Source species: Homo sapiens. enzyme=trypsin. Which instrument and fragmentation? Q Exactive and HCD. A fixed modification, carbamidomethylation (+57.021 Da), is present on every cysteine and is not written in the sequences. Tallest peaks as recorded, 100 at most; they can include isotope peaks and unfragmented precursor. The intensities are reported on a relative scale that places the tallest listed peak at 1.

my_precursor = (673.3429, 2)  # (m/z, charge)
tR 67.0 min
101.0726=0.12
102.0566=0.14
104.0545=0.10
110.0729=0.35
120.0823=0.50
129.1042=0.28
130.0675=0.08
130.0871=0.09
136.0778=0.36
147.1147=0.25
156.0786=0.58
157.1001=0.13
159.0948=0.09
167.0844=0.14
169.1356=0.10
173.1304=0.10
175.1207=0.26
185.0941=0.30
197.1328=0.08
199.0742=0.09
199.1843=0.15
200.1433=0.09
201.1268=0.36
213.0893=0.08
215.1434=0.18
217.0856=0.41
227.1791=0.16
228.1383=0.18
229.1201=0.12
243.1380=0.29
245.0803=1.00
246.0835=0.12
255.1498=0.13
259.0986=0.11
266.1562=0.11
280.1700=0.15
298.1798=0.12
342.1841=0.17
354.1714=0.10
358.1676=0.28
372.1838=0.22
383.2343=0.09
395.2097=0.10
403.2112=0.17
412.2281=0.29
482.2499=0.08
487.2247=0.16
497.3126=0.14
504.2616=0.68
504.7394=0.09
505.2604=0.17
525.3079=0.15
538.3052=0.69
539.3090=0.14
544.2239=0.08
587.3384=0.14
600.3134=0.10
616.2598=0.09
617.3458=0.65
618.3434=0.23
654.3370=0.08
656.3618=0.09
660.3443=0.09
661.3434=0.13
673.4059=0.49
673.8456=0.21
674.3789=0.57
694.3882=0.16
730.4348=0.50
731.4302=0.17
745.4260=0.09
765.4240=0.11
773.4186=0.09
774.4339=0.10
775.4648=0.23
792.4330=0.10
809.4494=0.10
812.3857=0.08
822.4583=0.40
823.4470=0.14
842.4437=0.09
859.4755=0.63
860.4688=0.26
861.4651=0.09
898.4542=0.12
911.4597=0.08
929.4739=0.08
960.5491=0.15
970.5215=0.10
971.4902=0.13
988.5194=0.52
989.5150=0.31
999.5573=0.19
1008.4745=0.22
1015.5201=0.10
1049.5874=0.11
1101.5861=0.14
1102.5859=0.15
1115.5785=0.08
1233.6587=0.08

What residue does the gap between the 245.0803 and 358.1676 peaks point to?
The match is leucine or isoleucine (L/I): gap 113.0873, residue mass 113.0841.

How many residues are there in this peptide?
A total of 11 residues.

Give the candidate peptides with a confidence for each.
DELEELLTNNR [very strong, 99%]

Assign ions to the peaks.
175.1207 is y1, 403.2112 is y3, 504.2616 is y4, 617.3458 is y5, 730.4348 is y6, 859.4755 is y7, 988.5194 is y8, 245.0803 is b2, 358.1676 is b3, 616.2598 is b5, 487.2247 is y4-NH3, 600.3134 is y5-NH3, 842.4437 is y7-NH3, 970.5215 is y8-H2O, 971.4902 is y8-NH3, 217.0856 is a2, 354.1714 is internal ELE-H2O, 372.1838 is internal ELE, 102.0566 is immonium E, 246.0835 is b2 13C, 505.2604 is y4 13C, 618.3434 is y5 13C, 989.5150 is y8 13C

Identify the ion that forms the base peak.
The m/z 245.0803 peak is b2, meaning the first 2 residues (DE), charge 1+.

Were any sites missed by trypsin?
Missed cleavages: none.